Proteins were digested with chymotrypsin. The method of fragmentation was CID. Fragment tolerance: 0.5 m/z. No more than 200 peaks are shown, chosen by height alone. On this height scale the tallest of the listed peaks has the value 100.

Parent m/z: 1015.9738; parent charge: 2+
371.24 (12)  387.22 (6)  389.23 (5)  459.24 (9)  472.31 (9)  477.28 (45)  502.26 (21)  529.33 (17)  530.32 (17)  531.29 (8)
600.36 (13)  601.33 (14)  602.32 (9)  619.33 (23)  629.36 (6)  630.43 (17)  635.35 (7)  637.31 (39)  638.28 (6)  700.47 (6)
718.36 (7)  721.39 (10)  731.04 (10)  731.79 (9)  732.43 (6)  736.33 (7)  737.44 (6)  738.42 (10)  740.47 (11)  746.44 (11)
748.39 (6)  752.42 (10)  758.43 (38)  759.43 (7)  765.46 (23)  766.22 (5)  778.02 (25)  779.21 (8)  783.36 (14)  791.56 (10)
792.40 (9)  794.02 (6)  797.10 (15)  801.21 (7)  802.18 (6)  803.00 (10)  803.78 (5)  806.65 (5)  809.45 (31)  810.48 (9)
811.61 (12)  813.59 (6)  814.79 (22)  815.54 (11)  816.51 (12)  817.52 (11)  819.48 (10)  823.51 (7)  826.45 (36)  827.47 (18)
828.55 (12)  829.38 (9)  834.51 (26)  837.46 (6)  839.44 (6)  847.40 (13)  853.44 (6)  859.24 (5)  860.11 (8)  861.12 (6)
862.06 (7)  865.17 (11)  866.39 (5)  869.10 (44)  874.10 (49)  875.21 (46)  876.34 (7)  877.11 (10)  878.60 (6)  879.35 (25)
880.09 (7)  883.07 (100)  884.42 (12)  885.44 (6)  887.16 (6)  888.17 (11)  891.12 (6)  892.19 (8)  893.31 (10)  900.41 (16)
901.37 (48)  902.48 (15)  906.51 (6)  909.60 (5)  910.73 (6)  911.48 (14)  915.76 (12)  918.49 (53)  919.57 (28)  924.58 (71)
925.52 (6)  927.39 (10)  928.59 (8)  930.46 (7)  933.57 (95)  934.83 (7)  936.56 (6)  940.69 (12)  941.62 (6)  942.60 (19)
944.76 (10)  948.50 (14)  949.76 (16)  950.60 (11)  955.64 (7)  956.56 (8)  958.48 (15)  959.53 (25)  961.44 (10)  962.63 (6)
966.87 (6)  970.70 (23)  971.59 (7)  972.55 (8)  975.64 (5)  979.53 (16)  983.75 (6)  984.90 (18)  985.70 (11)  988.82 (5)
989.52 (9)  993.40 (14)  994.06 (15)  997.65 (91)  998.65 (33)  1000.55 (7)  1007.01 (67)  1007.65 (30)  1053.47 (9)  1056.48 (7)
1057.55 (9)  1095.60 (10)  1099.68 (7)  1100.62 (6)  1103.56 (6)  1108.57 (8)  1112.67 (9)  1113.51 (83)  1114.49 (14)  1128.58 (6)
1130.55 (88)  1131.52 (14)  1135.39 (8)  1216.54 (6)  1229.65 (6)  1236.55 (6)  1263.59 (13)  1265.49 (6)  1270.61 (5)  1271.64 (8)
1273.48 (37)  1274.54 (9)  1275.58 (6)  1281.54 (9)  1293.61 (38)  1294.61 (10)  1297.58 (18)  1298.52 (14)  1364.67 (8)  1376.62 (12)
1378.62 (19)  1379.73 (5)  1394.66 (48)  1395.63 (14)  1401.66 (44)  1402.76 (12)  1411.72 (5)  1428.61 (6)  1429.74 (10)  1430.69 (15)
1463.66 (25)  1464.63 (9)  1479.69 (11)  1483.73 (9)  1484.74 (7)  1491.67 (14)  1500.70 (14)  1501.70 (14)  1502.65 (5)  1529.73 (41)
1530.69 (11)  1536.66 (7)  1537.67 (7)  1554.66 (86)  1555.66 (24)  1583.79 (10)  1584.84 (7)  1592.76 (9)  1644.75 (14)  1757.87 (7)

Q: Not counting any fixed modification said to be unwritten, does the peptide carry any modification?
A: Yes, this peptide has carbamidomethylation on C2, carbamidomethylation on C7 and carbamidomethylation on C12.

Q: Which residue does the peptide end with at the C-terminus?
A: Phenylalanine, symbol F.

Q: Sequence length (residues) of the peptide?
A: The peptide has 16 residues.

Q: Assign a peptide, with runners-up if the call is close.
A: IC(cam)IDKKC(cam)PDYTC(cam)PITF, 99%

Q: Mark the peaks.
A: 477.28 [y4+] | 637.31 [y5+] | 738.42 [y6+] | 901.37 [y7+] | 1113.51 [y9+] | 1273.48 [y10+] | 1401.66 [y11+] | 1529.73 [y12+] | 765.46 [y12++] | 1644.75 [y13+] | 1757.87 [y14+] | 959.53 [y15++] | 387.22 [b3+] | 502.26 [b4+] | 630.43 [b5+] | 758.43 [b6+] | 918.49 [b7+] | 1130.55 [b9+] | 1293.61 [b10+] | 1394.66 [b11+] | 1554.66 [b12+] | 826.45 [b13++] | 883.07 [b14++] | 933.57 [b15++] | 459.24 [y4-H2O+] | 619.33 [y5-H2O+] | 740.47 [b6-H2O+] | 900.41 [b7-H2O+] | 1376.62 [b11-H2O+] | 1536.66 [b12-H2O+] | 1007.01 [p-H2O++] | 638.28 [y5+ M+1] | 759.43 [b6+ M+1] | 902.48 [y7+ M+1] | 919.57 [b7+ M+1] | 1114.49 [y9+ M+1] | 1131.52 [b9+ M+1] | 1274.54 [y10+ M+1] | 1294.61 [b10+ M+1] | 1395.63 [b11+ M+1] | 1402.76 [y11+ M+1] | 1530.69 [y12+ M+1] | 1555.66 [b12+ M+1]

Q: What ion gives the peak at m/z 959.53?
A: m/z 959.53, ion y15++, the last 15 residues (CIDKKCPDYTCPITF), charge 2+.

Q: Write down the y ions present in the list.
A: y4, y5, y6, y7, y9, y10, y11, y12, y13, y14 and y15.